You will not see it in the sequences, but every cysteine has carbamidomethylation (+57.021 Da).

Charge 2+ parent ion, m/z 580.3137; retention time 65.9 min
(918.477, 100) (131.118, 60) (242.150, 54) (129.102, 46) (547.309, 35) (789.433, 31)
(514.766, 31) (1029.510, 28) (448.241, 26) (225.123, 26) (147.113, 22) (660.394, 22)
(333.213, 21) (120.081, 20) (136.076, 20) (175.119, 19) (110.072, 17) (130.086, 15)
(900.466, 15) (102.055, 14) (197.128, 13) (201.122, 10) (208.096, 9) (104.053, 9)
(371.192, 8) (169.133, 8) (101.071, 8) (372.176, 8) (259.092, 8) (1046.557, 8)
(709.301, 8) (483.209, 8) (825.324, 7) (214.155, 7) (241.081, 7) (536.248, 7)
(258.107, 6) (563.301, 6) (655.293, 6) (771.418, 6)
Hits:
1. LQEEIVN[Deamidated]SVK | 99%
Mods: deamidation on N7
Elemental formula: C50H86N12O19
Theoretical neutral mass: 1158.6132 Da
Precursor mass error: -0.3 ppm
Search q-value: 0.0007
From protein: Iron-sulfur clusters transporter ABCB7, mitochondrial (Abcb7, Q61102)
Position in protein: 736-745
Species: Mus musculus
Observed mass: 1158.613 Da
Residues whose order the peaks leave open: L1-Q2, S8-V9
Peak annotations:
(918.477, 100)(y(8)+) (131.118, 60)(none) (242.150, 54)(b(2)+) (129.102, 46)(y(1)-H2O+) (547.309, 35)(y(5)+) (789.433, 31)(y(7)+)
(514.766, 31)(y(9)-H2O++) (1029.510, 28)(y(9)-NH3+) (448.241, 26)(y(4)+) (225.123, 26)(b(2)-NH3+) (147.113, 22)(y(1)+) (660.394, 22)(y(6)+)
(333.213, 21)(y(3)+) (120.081, 20)(none) (136.076, 20)(none) (175.119, 19)(none) (110.072, 17)(none) (130.086, 15)(y(1)-NH3+)
(900.466, 15)(y(8)-H2O+) (102.055, 14)(imm(E)) (197.128, 13)(none) (201.122, 10)(none) (208.096, 9)(none) (104.053, 9)(none)
(371.192, 8)(b(3)+) (169.133, 8)(none) (101.071, 8)(imm(Q)) (372.176, 8)(internal-EEI) (259.092, 8)(internal-EE) (1046.557, 8)(none)
(709.301, 8)(none) (483.209, 8)(b(4)-NH3+) (825.324, 7)(none) (214.155, 7)(a(2)+) (241.081, 7)(internal-EE-H2O) (536.248, 7)(none)
(258.107, 6)(internal-QE) (563.301, 6)(none) (655.293, 6)(none) (771.418, 6)(y(7)-H2O+)

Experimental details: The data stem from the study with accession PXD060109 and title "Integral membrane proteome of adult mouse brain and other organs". The sample was prepared from Mus musculus. Conditions of this sample: genotype: wild type; material: heart; extract: integral membrane fraction (carbonate-extracted); time: adult. Protease: trypsin.